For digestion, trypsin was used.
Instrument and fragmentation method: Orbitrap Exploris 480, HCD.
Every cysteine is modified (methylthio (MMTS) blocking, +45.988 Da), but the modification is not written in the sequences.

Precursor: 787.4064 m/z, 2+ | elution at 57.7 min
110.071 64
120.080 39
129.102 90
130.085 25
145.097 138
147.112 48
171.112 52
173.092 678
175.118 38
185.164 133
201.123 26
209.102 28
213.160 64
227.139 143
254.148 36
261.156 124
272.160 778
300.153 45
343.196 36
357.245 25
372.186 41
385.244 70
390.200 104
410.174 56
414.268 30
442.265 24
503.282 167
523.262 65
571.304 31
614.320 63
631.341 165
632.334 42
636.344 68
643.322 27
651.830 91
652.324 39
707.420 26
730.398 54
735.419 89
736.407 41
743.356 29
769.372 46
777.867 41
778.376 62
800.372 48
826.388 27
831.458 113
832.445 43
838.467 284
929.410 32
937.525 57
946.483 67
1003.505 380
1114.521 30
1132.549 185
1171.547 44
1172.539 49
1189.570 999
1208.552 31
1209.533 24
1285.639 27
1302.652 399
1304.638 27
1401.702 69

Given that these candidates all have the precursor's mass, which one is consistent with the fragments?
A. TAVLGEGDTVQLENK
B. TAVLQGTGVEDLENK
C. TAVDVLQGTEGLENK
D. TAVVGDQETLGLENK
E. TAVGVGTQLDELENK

TAVLGEGDTVQLENK, candidate A.

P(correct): 99%
Peak assignments:
* 129.102 = y1-H2O
* 130.085 = y1-NH3
* 145.097 = a2
* 147.112 = y1
* 171.112 = int. AV
* 173.092 = b2
* 185.164 = int. VL-CO
* 201.123 = int. TV
* 213.160 = int. VL
* 254.148 = b3-H2O
* 261.156 = y2
* 272.160 = b3
* 300.153 = int. LGE
* 372.186 = y3-H2O
* 385.244 = b4
* 390.200 = y3
* 414.268 = a5
* 442.265 = b5
* 503.282 = y4
* 571.304 = b6
* 614.320 = y5-NH3
* 631.341 = y5
* 643.322 = y12-NH3^2
* 651.830 = y12^2
* 743.356 = b8
* 826.388 = b9-H2O
* 831.458 = y7
* 946.483 = y8
* 1003.505 = y9
* 1132.549 = y10
* 1172.539 = y11-NH3
* 1189.570 = y11
* 1302.652 = y12